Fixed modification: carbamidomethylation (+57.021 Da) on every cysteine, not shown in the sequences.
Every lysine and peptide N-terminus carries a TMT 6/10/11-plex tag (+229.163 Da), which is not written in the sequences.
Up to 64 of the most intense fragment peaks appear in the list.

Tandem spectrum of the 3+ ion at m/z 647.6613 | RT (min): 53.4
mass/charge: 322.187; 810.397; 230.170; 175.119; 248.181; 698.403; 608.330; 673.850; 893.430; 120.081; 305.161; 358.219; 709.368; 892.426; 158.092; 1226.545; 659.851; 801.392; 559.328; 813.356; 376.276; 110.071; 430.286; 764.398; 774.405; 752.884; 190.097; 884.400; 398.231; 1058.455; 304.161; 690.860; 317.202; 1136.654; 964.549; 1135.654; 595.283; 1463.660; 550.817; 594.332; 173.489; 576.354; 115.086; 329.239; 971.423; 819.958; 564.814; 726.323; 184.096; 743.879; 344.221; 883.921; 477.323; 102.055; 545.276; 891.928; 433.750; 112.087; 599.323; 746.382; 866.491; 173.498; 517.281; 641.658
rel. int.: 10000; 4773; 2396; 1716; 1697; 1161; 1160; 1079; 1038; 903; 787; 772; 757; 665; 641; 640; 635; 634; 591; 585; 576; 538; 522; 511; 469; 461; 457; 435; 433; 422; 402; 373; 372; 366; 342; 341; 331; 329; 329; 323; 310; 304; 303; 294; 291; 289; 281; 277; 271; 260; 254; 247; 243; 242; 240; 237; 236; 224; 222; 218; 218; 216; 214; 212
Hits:
- SLERPASSASMASDFR | 99%
Elemental formula: C78[13C]4H134N23[15N]O28S; Theoretical neutral mass: 1939.9625 Da; Matched intensity: 72%; Cleavages seen: 14 of 15; Order not shown by the fragments: P5-A6
Interpreted peaks:
imm. E	102.055
imm. R-NH3	112.087
imm. F	120.081
y1-NH3	158.092
y1	175.119
intact tag	230.170
y2-NH3	305.161
b1	317.202
y2	322.187
b4++	358.219
b5-NH3++	398.231
b2	430.286
b6-NH3++	433.750
b3	559.328
b9++	564.814
y5	595.283
b10-H2O++	599.323
b10++	608.330
precursor-H2O+++	641.658
b11++	673.850
b4-NH3	698.403
b12++	709.368
y6	726.323
b13-H2O++	743.879
b13++	752.884
b14-H2O++	801.392
b14++	810.397
y7	813.356
b6-NH3	866.491
y8	884.400
y9	971.423
y10	1058.455
y12	1226.545

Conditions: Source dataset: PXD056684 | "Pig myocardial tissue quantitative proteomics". The biological source of the sample is Sus scrofa domesticus. The sample: strain: Large White; material: myocardial tissue. enzyme=trypsin. Fragmentation: HCD; instrument: Orbitrap Fusion.